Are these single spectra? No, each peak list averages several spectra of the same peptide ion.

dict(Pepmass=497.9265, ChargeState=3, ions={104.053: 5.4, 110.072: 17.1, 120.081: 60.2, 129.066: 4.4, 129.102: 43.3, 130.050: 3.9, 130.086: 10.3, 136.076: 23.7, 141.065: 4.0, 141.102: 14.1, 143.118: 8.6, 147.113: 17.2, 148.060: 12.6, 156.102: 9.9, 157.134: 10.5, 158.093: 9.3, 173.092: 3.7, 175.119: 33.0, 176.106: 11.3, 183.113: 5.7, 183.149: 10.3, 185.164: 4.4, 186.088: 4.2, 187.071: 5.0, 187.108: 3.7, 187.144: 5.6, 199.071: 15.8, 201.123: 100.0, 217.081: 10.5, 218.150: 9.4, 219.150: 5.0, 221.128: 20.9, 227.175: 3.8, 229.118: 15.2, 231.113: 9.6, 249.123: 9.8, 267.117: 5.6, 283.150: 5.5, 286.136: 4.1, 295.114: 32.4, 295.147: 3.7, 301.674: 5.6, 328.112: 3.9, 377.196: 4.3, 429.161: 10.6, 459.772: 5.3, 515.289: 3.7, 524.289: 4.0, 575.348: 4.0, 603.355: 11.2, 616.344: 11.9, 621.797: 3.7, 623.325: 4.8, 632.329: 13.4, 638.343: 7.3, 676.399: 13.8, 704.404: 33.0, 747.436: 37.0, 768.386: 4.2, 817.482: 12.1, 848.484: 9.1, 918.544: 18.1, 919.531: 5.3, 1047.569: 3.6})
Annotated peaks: 175.12 = y1, 603.36 = y5, 704.40 = y6, 817.48 = y7, 918.54 = y8, 459.77 = y8++, 1047.57 = y9, 524.29 = y9++, 632.33 = y11++, 229.12 = b2, 158.09 = y1-NH3, 515.29 = y9-H2O++, 623.33 = y11-H2O++, 201.12 = a2
Top candidate: DIDTETLTNSVKR
Certainty: 0.99
Mods: none
Cleavages seen: 7 of 12
Residues the ladder does not order: D1-I2, D3-T4, N9-K12

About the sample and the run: Material from Escherichia coli was analysed. Fragmentation = HCD.